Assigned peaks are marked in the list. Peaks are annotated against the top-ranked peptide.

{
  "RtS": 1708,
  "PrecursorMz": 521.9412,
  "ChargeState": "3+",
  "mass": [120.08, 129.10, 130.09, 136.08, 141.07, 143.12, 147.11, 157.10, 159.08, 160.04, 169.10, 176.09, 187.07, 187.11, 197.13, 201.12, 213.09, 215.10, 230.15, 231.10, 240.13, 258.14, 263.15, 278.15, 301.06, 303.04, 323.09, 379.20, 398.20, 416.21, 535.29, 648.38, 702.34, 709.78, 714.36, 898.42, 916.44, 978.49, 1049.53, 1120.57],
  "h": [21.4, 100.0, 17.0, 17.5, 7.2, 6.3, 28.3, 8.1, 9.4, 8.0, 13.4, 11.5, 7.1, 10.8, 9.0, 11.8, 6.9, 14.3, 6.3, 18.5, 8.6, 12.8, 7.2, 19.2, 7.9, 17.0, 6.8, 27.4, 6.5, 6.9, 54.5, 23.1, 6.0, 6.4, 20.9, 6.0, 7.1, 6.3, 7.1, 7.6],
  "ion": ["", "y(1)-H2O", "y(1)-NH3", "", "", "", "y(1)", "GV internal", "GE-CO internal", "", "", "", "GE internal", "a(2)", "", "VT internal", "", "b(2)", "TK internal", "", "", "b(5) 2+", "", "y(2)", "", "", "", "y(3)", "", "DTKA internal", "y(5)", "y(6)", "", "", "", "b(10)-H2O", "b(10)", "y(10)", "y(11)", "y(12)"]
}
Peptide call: VDTKAAGSGELGVTMK
Chance of being right: 99%
Modified residues: none; Monoisotopic mass: 1562.7974 Da; Share of listed intensity explained: 65%; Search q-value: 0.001; Protein match: Filamin-B (FLNB, O75369); Residues: 477-492; Observed mass: 1562.802 Da; Order not shown by the fragments: V1-D2, T3-K4, G7-E10, G12-V13

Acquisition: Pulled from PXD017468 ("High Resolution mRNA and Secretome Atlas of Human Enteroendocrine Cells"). organism=Homo sapiens. Experimental condition: material: organoid conditioned medium; treatment: forskolin; dose: 10 µM; time: 24 h secretion after 5 days differentiation; extract: 10 kDa filtrate, endogenous peptides. Peptides were produced with trypsin as the protease. MS2 spectra: HCD, acquired on Q Exactive HF.